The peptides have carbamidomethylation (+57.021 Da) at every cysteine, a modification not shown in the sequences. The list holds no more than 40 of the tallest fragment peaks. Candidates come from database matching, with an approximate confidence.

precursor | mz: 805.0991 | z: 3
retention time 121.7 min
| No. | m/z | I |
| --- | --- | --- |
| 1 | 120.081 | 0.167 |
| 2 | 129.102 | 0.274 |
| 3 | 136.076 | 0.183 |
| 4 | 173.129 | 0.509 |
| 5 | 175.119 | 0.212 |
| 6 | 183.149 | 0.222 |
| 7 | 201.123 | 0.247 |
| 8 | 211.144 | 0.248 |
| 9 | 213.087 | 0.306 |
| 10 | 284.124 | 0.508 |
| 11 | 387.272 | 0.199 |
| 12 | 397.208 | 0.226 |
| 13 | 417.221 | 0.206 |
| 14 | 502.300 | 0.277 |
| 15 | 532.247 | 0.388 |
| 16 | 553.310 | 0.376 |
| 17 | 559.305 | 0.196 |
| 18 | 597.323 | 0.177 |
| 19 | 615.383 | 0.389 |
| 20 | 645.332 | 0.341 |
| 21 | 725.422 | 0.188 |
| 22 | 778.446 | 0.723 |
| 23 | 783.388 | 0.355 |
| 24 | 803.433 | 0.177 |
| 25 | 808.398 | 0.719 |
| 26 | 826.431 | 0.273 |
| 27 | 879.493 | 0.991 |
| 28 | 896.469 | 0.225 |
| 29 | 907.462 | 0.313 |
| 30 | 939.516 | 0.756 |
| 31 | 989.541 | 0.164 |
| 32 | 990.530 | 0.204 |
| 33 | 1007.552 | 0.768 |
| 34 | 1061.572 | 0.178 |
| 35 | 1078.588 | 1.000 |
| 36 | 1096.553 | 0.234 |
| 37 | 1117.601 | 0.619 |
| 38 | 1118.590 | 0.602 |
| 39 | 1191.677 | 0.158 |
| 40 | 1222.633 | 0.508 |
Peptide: VDKPDGTLLPDAIAQTYIDVLR
Chance of being right: 90%
Modified residues: none | Calculated mass: 2412.2900 Da | Precursor mass error: -6.0 ppm | Intensity explained: 59% | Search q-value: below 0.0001
Labelled peaks: 136.076 [imm(Y)], 175.119 [y1+], 183.149 [int LP-CO], 211.144 [int LP], 213.087 [int PD], 284.124 [int PDA], 387.272 [y3+], 397.208 [int LPDA], 502.300 [y4+], 597.323 [int PDGTLL], 615.383 [y5+], 778.446 [y6+], 826.431 [b8+], 879.493 [y7+], 939.516 [b9+], 989.541 [y8-H2O+], 990.530 [y8-NH3+], 1007.552 [y8+], 1061.572 [y9-NH3+], 1078.588 [y9+], 1191.677 [y10+], 1222.633 [b12+]

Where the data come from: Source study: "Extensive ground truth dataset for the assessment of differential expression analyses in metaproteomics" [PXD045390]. Peptides were produced with trypsin as the protease. The mass spectrometer used was Orbitrap Exploris 480, with HCD as the fragmentation method.